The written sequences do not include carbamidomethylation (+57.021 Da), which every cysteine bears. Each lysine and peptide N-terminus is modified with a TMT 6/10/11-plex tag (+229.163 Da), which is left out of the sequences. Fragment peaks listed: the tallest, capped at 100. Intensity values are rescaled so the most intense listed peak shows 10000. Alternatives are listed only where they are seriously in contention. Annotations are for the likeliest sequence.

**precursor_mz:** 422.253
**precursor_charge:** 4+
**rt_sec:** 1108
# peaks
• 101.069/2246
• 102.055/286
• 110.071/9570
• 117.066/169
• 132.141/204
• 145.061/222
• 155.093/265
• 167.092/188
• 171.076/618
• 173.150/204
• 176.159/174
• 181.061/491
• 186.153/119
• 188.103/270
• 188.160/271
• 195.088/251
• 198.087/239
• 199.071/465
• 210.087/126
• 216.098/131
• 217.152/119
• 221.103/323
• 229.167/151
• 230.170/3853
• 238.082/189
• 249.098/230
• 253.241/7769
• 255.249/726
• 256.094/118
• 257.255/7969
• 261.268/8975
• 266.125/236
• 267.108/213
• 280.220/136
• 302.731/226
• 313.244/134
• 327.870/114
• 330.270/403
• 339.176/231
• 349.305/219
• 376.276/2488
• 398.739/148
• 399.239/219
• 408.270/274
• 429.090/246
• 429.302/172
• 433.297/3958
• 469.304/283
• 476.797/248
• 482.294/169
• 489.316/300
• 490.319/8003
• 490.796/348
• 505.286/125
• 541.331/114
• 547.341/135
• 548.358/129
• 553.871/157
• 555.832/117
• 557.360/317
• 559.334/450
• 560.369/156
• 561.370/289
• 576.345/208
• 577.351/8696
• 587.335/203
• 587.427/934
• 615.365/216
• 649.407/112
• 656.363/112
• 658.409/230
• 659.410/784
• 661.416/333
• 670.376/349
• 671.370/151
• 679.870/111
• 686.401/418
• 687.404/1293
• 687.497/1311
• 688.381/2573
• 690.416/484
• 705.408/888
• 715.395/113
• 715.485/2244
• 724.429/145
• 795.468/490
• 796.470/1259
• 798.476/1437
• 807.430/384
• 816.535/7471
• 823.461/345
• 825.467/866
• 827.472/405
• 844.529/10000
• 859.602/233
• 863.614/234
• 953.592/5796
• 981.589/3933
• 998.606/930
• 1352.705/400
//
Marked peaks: 376.276 y1, 433.297 y2, 217.152 y2 2+, 490.319 y3, 577.351 y4, 705.408 y5, 587.427 b1, 715.485 b2, 844.529 b3, 981.589 b4, 327.870 b4 3+, 559.334 y4-H2O, 687.404 y5-H2O, 688.381 y5-NH3, 482.294 b4-H2O 2+, 687.497 a2, 816.535 a3, 953.592 a4, 117.066 int SG-CO, 145.061 int SG, 188.103 int QS-CO, 198.087 int QS-H2O, 216.098 int QS, 249.098 int EH-H2O, 266.125 int HQ, 267.108 int EH, 102.055 immonium E, 110.071 immonium H, 230.170 cleaved tag
Putative peptide: KQEHQSGGK
Est. probability: 0.99
Mods: only the fixed ones
Chemical formula: C64[13C]12H127N18[15N]3O21
Theoretical neutral mass: 1684.9829 Da
Protein match: PH domain-containing protein (MGAL_10B043892, A0A8B6EVN7)
Position in protein: 389-397
Observed mass: 1684.983 Da

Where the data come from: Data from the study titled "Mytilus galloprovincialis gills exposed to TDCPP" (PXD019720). The sample material stems from Mytilus galloprovincialis. Conditions of this sample: run type: fraction series; material: gills; mixed conditions: control, solvent control (acetone) and TDCPP 10 µg/L at 7 and 28 days; extract: high pH reversed-phase peptide fraction; fraction: fraction 7. The digesting enzyme was trypsin. MS used: LTQ Orbitrap Elite.